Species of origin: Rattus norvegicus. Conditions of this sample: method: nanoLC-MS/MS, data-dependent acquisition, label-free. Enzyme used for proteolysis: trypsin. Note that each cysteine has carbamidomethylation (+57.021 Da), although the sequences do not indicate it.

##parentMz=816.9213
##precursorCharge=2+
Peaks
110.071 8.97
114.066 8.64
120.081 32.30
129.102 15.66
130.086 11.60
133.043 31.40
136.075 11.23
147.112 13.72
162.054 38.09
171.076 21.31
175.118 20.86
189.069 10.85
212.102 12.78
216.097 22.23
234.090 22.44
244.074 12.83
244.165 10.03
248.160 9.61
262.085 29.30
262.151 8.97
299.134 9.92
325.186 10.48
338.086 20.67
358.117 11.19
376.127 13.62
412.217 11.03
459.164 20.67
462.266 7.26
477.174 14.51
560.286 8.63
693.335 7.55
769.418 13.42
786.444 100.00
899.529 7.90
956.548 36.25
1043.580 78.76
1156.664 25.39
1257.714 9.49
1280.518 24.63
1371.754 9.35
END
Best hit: CTNTLSGIPLNSISR
Confidence: 99%
Calculated mass: 1631.8301 Da; Precursor mass error: -1.3 ppm; Backbone bonds with an ion: 10 of 14; Source protein: CXC chemokine RTCK1 (Ppbp, A6KKE5); Position in protein: 52-66; Neutral mass: 1631.828 Da
Peak labels: y1+ (175.118), y2+ (262.151), y4+ (462.266), y7+ (786.444), y8+ (899.529), y9+ (956.548), y10+ (1043.580), y11+ (1156.664), y12+ (1257.714), y13+ (1371.754), b2+ (262.085), b3+ (376.127), b4+ (477.174), y7-NH3+ (769.418), b2-H2O+ (244.074), b3-H2O+ (358.117), b4-H2O+ (459.164), a1+ (133.043), a2+ (234.090), TN internal (216.097), PLN internal (325.186), PLNS internal (412.217)